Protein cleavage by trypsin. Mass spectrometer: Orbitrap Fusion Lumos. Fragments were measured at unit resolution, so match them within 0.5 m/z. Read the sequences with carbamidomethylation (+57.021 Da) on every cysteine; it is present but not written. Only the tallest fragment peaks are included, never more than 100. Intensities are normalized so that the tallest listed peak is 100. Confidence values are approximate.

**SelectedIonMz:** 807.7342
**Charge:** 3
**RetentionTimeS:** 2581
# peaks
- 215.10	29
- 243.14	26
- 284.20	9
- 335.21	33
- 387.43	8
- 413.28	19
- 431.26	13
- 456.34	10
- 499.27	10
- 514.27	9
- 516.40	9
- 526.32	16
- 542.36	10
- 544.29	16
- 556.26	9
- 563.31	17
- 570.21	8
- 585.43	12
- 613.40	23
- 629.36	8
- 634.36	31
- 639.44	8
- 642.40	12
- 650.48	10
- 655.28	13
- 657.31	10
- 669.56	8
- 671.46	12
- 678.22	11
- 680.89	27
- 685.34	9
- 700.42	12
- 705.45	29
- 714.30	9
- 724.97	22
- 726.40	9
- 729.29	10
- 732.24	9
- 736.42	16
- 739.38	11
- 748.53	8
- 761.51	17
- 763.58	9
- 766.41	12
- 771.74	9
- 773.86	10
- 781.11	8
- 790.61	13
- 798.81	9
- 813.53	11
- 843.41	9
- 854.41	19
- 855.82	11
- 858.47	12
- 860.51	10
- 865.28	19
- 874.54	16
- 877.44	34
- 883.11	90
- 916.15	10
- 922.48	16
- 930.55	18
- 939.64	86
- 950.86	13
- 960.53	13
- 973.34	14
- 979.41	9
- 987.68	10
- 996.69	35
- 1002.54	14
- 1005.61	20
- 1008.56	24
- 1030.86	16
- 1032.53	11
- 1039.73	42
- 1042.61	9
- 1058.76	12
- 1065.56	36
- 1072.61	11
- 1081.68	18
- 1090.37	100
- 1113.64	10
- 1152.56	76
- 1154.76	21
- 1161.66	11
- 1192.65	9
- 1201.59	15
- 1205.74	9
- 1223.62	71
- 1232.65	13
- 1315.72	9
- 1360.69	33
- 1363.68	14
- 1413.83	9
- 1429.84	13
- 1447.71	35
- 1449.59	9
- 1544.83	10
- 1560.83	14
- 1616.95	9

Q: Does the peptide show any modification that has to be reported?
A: Modifications to report: none.

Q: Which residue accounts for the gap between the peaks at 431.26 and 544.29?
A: For a gap of 113.03, the match is leucine or isoleucine (L/I), with residue mass 113.08.

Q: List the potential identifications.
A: LETSLLGFLSHASGMATAALDCR (high)

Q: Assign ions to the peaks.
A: 335.21 -> y2; 563.31 -> y4; 634.36 -> y5; 705.45 -> y6; 877.44 -> y8; 1008.56 -> y9; 1065.56 -> y10; 1152.56 -> y11; 1223.62 -> y12; 1360.69 -> y13; 680.89 -> y13++; 1447.71 -> y14; 1560.83 -> y15; 781.11 -> y15++; 854.41 -> y16++; 883.11 -> y17++; 939.64 -> y18++; 1039.73 -> y20++; 1090.37 -> y21++; 1154.76 -> y22++; 243.14 -> b2; 431.26 -> b4; 544.29 -> b5; 1413.83 -> b14; 1544.83 -> b15; 413.28 -> b4-H2O; 526.32 -> b5-H2O; 639.44 -> b6-H2O; 215.10 -> a2; 516.40 -> a5

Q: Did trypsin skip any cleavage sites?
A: The peptide contains none.